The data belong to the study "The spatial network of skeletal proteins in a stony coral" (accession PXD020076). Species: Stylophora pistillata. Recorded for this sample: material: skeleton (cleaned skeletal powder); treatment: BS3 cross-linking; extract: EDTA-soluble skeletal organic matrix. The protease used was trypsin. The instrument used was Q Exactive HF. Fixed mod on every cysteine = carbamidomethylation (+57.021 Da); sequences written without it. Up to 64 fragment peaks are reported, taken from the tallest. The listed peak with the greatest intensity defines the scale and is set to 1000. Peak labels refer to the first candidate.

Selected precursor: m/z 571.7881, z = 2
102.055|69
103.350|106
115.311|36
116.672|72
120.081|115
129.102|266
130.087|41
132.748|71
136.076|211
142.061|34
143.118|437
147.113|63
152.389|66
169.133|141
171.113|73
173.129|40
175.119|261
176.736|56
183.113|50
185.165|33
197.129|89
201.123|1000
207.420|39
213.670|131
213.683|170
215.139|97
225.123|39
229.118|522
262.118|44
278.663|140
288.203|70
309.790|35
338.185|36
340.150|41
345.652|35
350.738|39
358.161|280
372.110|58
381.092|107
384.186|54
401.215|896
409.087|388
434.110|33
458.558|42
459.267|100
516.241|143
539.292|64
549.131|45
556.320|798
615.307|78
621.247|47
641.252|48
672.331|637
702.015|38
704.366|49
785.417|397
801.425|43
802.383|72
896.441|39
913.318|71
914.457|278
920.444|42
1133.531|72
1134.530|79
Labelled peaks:
y1 175.119
y3 401.215
y4 516.241
y5 615.307
y6 672.331
y7 785.417
y8 914.457
b2 229.118
b3 358.161
y3-NH3 384.186
y8-H2O 896.441
b3-H2O 340.150
a2 201.123
int(LG-CO) 143.118
int(LG) 171.113
imm E 102.055
Best candidate: DLELGVDPER 99%
Modified residues: none
Monoisotopic mass: 1141.5615 Da
Backbone bonds with an ion: 7 of 9
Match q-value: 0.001
Species: Stylophora pistillata
Observed mass: 1141.562 Da
Peptide ends: one end was not made by the enzyme